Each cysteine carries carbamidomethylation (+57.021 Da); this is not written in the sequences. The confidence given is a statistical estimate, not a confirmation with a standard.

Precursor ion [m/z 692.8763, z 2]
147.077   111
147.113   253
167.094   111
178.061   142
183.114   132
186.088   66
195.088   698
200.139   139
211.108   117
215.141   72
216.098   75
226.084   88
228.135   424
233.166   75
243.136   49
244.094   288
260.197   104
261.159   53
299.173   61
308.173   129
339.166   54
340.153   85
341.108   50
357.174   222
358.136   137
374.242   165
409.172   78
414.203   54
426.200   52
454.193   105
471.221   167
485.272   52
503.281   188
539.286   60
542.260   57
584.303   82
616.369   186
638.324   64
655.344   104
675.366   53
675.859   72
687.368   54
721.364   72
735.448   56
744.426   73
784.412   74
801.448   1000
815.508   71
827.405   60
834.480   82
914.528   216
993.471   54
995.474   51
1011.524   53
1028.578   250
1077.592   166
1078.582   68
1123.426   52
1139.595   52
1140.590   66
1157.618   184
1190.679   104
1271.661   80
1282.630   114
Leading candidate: INENIGQIENIK [0.99]
Modifications: none; Chemical formula: C59H101N17O21; Mass error: +1.6 ppm; Intensity explained: 61%; Bond coverage: 11 of 11; Neutral mass: 1383.738 Da; Order not shown by the fragments: none
Fragment ions: y1 (147.113); y2 (260.197); y3 (374.242); y4 (503.281); y5 (616.369); y6 (744.426); y7 (801.448); y8 (914.528); y9 (1028.578); y10 (1157.618); y11 (1271.661); b2 (228.135); b3 (357.174); b4 (471.221); b5 (584.303); y4-18 (485.272); y10-17 (1140.590); b2-17 (211.108); b3-18 (339.166); b3-17 (340.153); b4-17 (454.193); a2 (200.139); int(GQ) (186.088); int(IE-28) (215.141); int(NE-28) (216.098); int(NE-18) (226.084); int(IE) (243.136); int(NE) (244.094); int(IGQ) (299.173); int(NEN) (358.136)

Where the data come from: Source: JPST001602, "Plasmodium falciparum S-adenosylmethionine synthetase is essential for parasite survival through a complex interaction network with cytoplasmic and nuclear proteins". Recorded for this sample: organism: Plasmodium falciparum; strain: NF54; extract: streptavidin pull-down of biotinylated proteins; method: nanoLC-MS/MS Orbitrap Exploris 480 DDA positive mode. The sample was digested using trypsin. Acquired with HCD fragmentation.